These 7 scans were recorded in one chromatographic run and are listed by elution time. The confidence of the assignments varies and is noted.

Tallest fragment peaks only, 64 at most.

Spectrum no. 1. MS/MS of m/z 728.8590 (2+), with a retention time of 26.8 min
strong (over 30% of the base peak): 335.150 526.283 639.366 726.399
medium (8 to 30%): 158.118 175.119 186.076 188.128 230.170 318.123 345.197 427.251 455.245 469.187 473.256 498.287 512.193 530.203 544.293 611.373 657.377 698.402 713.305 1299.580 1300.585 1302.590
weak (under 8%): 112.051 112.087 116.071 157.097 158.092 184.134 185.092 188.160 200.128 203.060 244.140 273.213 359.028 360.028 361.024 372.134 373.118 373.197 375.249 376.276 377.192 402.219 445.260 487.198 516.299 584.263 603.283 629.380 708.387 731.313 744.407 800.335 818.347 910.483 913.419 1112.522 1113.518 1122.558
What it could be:
- (tmt)-DGAALS(-h2o)PSPDC(cam)R [45%]
- (tmt)-DGAALSPSPD(-h2o)C(cam)R [20%]
- (tmt)-DGAALSPS(-h2o)PDC(cam)R [10%]
- other [25%]
Observed mass: 1455.703 Da
Labelled peaks under the best match: 335.150 is y2+ | 526.283 is b4-H2O+ | 639.366 is b5-H2O+ | 726.399 is b6+ | 230.170 is intact tag | 455.245 is b3-H2O+ | 544.293 is b4+ | 473.256 is b3+ | 175.119 is y1+ | 657.377 is b5+ | 345.197 is b1+ | 318.123 is y2-NH3+ | 713.305 is y6-H2O+ | 530.203 is y4-NH3+ | 698.402 is a6+ | 731.313 is y6+ | 158.092 is y1-NH3+ | 402.219 is b2+ | 112.087 is immonium R-NH3 | 1113.518 is y11+ isotope | 445.260 is a3+ | 1112.522 is y11+ | 629.380 is a5+ | 708.387 is b6-H2O+ | 910.483 is b8+ | 373.118 is int. PDC(cam) | 1122.558 is b10+ | 185.092 is int. PS | 800.335 is y7+ | 516.299 is a4+ | 157.097 is int. PS-CO | 913.419 is y8+

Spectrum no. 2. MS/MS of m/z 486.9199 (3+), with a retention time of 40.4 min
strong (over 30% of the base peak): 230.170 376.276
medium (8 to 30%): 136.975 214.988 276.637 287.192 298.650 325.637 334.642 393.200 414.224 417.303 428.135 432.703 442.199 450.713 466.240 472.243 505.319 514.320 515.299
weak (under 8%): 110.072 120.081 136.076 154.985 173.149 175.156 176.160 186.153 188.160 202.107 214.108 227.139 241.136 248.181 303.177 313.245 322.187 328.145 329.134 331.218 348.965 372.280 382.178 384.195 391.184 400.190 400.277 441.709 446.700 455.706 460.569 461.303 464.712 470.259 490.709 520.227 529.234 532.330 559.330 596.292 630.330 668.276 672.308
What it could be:
- (tmt)-TIDDLEEK(tmt) with a calcium ion in place of two protons (+37.947 Da) (unlocalised) [85%]
- other [15%]
Source protein: Tropomyosin alpha-4 chain (Tpm4, Q6IRU2)
Observed mass: 1457.738 Da
Labelled peaks: 230.170 is intact tag | 376.276 is y1+ | 393.200 is y4++ | 442.199 is y5-NH3++ | 450.713 is y5++ | 441.709 is y5-H2O++ | 328.145 is y3-NH3++ | 331.218 is b1+ | 559.330 is b3+ | 672.308 is y3+ | 384.195 is y4-H2O++

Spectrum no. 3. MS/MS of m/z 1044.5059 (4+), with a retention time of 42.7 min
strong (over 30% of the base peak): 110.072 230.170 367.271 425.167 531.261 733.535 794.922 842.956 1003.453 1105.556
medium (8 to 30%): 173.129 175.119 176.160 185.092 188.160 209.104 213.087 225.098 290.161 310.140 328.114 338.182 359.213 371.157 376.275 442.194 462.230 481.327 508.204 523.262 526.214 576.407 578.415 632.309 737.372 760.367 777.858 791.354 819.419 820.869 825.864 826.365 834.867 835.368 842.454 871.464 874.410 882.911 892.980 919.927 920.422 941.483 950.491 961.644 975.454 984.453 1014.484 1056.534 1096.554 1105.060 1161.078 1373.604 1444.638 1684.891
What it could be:
- (tmt)-EGDTQNEPSGEAHSLGQPPDDTPYEW(diox)DLDK(tmt)K(tmt) [85%]
- other [15%]
Chemical formula: C171[13C]12H275N42[15N]3O66
Source protein: 17S U2 SnRNP complex component HTATSF1 (Htatsf1, Q8BGC0)
Observed mass: 4173.994 Da
Order taken from the database: G2-D3, P8-E11, L15-G16, P19-D20, P23-D27, L28-D29
Labelled peaks: 110.072 is immonium H | 1003.453 is b7+ | 531.261 is b3+ | 230.170 is intact tag | 367.271 is y2++ | 733.535 is y2+ | 1105.556 is y14++ isotope | 425.167 is int. PPDD | 842.956 is y9++ isotope | 892.980 is y10++ | 481.327 is y4++ | 1105.060 is y14++ | 874.410 is b6+ | 826.365 is b14-H2O++ isotope | 1444.638 is b12+ | 835.368 is b14++ isotope | 961.644 is y4+ | 760.367 is b5+ | 842.454 is y9++ | 975.454 is a7+ | 359.213 is b1+ | 825.864 is b14-H2O++ | 209.104 is int. AH | 950.491 is y11++ | 1373.604 is b11+ | 371.157 is int. EPSG | 328.114 is int. PDD | 225.098 is int. HS | 376.275 is y1+ | 834.867 is b14++ | 791.354 is b13++ | 526.214 is int. PPDDT | 1056.534 is y13++ | 920.422 is b16++ isotope | 1096.554 is y14-NH3++ | 338.182 is int. HSL | 632.309 is b4+ | 213.087 is int. PD | 442.194 is int. PSGEA | 941.483 is y11-H2O++ | 185.092 is int. PS | 310.140 is int. PPD | 919.927 is b16++

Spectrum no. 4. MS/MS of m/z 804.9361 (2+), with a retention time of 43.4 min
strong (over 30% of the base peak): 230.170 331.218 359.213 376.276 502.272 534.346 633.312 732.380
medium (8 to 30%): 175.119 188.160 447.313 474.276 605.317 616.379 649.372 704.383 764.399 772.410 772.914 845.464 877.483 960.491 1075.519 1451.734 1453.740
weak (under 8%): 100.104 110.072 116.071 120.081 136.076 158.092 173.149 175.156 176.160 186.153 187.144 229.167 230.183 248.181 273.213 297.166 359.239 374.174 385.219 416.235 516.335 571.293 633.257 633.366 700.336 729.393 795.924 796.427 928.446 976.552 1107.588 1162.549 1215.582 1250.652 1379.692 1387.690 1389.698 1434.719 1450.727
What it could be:
- (tmt)-EE(me)MVLDDSAK(tmt) [90%]
Chemical formula: C63[13C]8H119N13[15N]2O24S
Source protein: Sarcoplasmic/endoplasmic reticulum calcium ATPase 1 (Atp2a1, Q8R429)
Observed mass: 1607.858 Da
Order taken from the database: none
Labelled peaks: 230.170 is intact tag | 534.346 is y3+ | 359.213 is b1+ | 633.312 is b3+ | 502.272 is b2+ | 376.276 is y1+ | 732.380 is b4+ | 331.218 is a1+ | 649.372 is y4+ | 960.491 is b6+ | 877.483 is y6+ | 1075.519 is b7+ | 605.317 is a3+ | 447.313 is y2+ | 764.399 is y5+ | 474.276 is a2+ | 845.464 is b5+ | 704.383 is a4+ | 976.552 is y7+ | 1250.652 is y9+ | 1107.588 is y8+ | 1162.549 is b8+ | 516.335 is y3-H2O+ | 374.174 is int. E(me)MV | 1215.582 is b9-H2O+ | 796.427 is prec-H2O++ isotope | 795.924 is prec-H2O++

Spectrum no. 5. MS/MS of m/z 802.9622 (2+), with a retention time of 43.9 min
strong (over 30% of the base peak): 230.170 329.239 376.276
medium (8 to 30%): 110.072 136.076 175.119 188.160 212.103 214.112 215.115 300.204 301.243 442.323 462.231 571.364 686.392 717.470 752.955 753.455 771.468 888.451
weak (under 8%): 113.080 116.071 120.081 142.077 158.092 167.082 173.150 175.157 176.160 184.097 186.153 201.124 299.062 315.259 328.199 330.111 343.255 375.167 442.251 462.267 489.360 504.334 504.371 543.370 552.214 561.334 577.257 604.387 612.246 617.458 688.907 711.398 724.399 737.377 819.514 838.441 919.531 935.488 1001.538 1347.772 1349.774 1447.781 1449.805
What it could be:
- (tmt)-VLEDSDLK(succ)K(tmt) [90%]
Chemical formula: C65[13C]8H123N13[15N]2O24
Source protein: Endoplasmic reticulum chaperone BiP (Hspa5, P20029)
Observed mass: 1603.910 Da
Order taken from the database: S5-D6
Labelled peaks: 230.170 is intact tag | 376.276 is y1+ | 329.239 is b1+ | 301.243 is a1+ | 888.451 is b6+ | 686.392 is b4+ | 442.323 is b2+ | 717.470 is y3+ | 571.364 is b3+ | 919.531 is y5+ | 604.387 is y2+ | 543.370 is a3+ | 1001.538 is b7+

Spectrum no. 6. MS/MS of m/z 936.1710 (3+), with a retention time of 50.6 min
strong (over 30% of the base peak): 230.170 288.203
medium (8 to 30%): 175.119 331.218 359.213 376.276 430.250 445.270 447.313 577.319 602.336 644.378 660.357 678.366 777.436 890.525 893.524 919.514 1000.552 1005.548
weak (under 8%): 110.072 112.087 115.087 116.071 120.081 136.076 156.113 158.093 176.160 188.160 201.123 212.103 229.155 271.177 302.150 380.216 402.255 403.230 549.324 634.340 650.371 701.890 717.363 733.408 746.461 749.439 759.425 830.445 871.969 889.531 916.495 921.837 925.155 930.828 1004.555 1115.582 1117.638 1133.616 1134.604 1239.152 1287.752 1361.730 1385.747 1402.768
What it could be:
- (tmt)-EAFTVIDQNR(cit)DGIIDK(tmt)EDLR [75%]
- (tmt)-EAFTVIDQN(deam)RDGIIDK(tmt)EDLR [15%]
- (tmt)-EAFTVIDQ(deam)NRDGIIDK(tmt)EDLR [5%]
Observed mass: 2805.491 Da
Labelled peaks under the best match: 288.203 is y2+ | 230.170 is intact tag | 175.119 is y1+ | 678.366 is b4+ | 359.213 is b1+ | 644.378 is y9++ | 777.436 is b5+ | 430.250 is b2+ | 445.270 is y5++ | 602.336 is int. DK(tmt)E | 1005.548 is b7+ | 577.319 is b3+ | 890.525 is b6+ | 660.357 is b4-H2O+ | 331.218 is a1+ | 889.531 is y5+ | 271.177 is y2-NH3+ | 1287.752 is y9+ | 759.425 is b5-H2O+ | 120.081 is immonium F | 158.093 is y1-NH3+ | 549.324 is a3+ | 701.890 is y10++ | 1402.768 is y10+ | 749.439 is a5+ | 402.255 is a2+ | 717.363 is int. DK(tmt)ED | 403.230 is y3+ | 112.087 is immonium R-NH3 | 201.123 is int. TV | 1117.638 is y7+ | 650.371 is a4+ | 1004.555 is y6+ | 1385.747 is y10-NH3+

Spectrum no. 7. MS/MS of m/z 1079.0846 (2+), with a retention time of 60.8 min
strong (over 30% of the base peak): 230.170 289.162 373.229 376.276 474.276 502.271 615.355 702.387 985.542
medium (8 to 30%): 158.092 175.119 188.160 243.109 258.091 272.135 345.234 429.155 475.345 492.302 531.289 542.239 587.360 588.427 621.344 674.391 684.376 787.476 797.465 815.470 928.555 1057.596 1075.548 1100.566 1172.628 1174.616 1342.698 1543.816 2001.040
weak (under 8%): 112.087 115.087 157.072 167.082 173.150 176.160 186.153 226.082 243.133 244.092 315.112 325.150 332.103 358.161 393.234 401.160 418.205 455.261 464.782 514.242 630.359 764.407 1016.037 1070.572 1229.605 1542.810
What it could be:
- (tmt)-E(me)EISLLEDLNQVIENR [90%]
Chemical formula: C90[13C]4H158N23[15N]O33
Source protein: Sarcalumenin (Srl, Q7TQ48)
Observed mass: 2156.155 Da
Order taken from the database: L9-Q11
Labelled peaks: 230.170 is intact tag | 502.271 is b2+ | 373.229 is b1+ | 702.387 is b4+ | 289.162 is y2+ | 985.542 is y8+ | 615.355 is b3+ | 474.276 is a2+ | 815.470 is b5+ | 345.234 is a1+ | 175.119 is y1+ | 684.376 is b4-H2O+ | 272.135 is y2-NH3+ | 1172.628 is b8+ | 928.555 is b6+ | 797.465 is b5-H2O+ | 587.360 is a3+ | 1543.816 is y13+ isotope | 787.476 is a5+ | 158.092 is y1-NH3+ | 1057.596 is b7+ | 674.391 is a4+ | 1342.698 is y11+ | 243.109 is int. NQ | 1100.566 is y9+ | 531.289 is y4+ | 630.359 is y5+ | 1229.605 is y10+ | 1542.810 is y13+ | 358.161 is int. LED | 112.087 is immonium R-NH3 | 226.082 is int. EN-H2O | 418.205 is y3+ | 243.133 is int. EI | 455.261 is int. LNQV | 1070.572 is prec-NH3++ | 244.092 is int. EN

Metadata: Organism: Mus musculus. The sample: strain: C57BL/6 background; material: tibialis anterior muscle; health: mixed: healthy and Duchenne muscular dystrophy models; multiplexed genotypes: wild type, mdx, mdx52 (3 mice each); fraction: IEF fraction 15. Peptides were generated by digestion with trypsin. Peptides were fragmented with HCD and the spectra were recorded on Q Exactive.